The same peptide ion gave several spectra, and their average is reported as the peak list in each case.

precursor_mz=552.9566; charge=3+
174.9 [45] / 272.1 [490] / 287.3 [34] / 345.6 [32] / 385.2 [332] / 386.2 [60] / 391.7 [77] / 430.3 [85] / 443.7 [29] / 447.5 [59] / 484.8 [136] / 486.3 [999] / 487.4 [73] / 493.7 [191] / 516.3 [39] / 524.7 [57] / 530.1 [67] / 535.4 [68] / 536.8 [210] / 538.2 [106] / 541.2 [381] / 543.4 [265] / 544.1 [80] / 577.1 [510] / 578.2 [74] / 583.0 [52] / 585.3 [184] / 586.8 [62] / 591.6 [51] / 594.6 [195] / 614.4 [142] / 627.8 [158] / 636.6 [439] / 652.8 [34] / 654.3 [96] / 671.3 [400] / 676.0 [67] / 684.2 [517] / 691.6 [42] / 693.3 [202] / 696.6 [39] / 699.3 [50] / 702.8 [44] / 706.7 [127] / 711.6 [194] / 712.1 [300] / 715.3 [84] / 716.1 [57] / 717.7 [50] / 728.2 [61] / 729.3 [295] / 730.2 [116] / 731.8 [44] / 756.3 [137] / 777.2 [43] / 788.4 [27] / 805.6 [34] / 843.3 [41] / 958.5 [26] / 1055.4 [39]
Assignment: SEVNLGAGEAGSVTIPR
Confidence in the match: 99%
Could also be: nothing close
Modifications: none
Calculated monoisotopic mass: 1655.8479 Da
Bond coverage: 7 of 16
Residues whose order the peaks leave open: S1-N4, L5-G8, E9-A10, G11-S12, P16-R17
Assigned peaks:
486.3  y(4)
684.2  b(15)-H2O^2+
577.1  b(13)-H2O^2+
272.1  y(2)
636.6  b(14)^2+
671.3  b(7) or y(14)^2+
385.2  y(3)
729.3  y(7)
536.8  b(12)^2+
693.3  b(15)^2+
493.7  y(10)^2+ or b(11)^2+
585.3  y(5)
627.8  b(14)-H2O^2+
614.4  y(13)^2+
730.2  y(7) 13C
654.3  b(7)-NH3 or y(6)-H2O
391.7  y(8)-H2O^2+
487.4  y(4) 13C
728.2  b(8)
386.2  y(3) 13C
1055.4  b(12)-NH3

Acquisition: Sampled organism(s): Escherichia coli. For these spectra the fragmentation method was CID. Expect fragment mass errors of up to 0.5 m/z.